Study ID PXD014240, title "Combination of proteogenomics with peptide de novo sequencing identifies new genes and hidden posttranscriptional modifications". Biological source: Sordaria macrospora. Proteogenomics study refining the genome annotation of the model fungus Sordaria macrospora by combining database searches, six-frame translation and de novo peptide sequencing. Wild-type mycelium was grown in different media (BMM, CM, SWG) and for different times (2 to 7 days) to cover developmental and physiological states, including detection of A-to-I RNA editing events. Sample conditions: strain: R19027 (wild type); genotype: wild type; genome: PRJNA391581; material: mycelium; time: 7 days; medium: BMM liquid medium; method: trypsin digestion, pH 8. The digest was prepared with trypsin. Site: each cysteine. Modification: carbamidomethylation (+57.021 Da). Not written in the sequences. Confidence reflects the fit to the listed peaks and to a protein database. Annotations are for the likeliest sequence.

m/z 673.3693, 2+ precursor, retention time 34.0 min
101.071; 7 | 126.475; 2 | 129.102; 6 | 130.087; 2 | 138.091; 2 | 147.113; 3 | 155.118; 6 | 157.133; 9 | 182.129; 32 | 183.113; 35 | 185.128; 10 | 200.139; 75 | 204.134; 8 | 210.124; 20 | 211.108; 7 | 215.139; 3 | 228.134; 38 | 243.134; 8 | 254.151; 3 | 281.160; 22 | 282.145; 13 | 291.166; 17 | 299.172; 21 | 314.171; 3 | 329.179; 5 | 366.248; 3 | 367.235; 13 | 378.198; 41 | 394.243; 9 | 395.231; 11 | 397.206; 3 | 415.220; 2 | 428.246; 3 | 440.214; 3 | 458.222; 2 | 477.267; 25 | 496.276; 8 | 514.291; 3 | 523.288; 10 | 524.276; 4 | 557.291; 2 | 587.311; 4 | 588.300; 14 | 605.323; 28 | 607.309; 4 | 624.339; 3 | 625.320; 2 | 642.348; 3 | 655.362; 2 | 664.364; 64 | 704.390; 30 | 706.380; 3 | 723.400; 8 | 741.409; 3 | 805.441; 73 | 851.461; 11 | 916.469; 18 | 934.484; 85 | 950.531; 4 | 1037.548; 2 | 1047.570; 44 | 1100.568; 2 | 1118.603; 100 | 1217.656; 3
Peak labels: 147.113 [y1], 204.134 [y2], 291.166 [y3], 378.198 [y4], 477.267 [y5], 605.323 [y6], 704.390 [y7], 805.441 [y8], 934.484 [y9], 1047.570 [y10], 1118.603 [y11], 228.134 [b2], 299.172 [b3], 642.348 [b6], 741.409 [b7], 129.102 [y1-H2O], 130.087 [y1-NH3], 587.311 [y6-H2O], 588.300 [y6-NH3], 916.469 [y9-H2O], 210.124 [b2-H2O], 211.108 [b2-NH3], 281.160 [b3-H2O], 282.145 [b3-NH3], 394.243 [b4-H2O], 395.231 [b4-NH3], 523.288 [b5-H2O], 524.276 [b5-NH3], 624.339 [b6-H2O], 625.320 [b6-NH3], 723.400 [b7-H2O], 851.461 [b8-H2O], 950.531 [b9-H2O], 101.071 [a1], 200.139 [a2], 664.364 [prec-H2O(2+)], 157.133 [int AL-CO], 185.128 [int AL], 215.139 [int LE-CO], 243.134 [int LE], 314.171 [int ALE], 329.179 [int TVQ], 415.220 [int ALET], 458.222 [int ETVQ]
Best match: QVALETVQVSSGK (0.99)
Modifications: none
Calculated monoisotopic mass: 1344.7249 Da
Precursor error: -0.6 ppm
Cleavages seen: 11 of 12
Protein: Beta-mannosidase B (SMACR_01576, A0A8S8ZWR7)
Taxon: Sordaria macrospora
Observed mass: 1344.724 Da
Order taken from the database: Q1-V2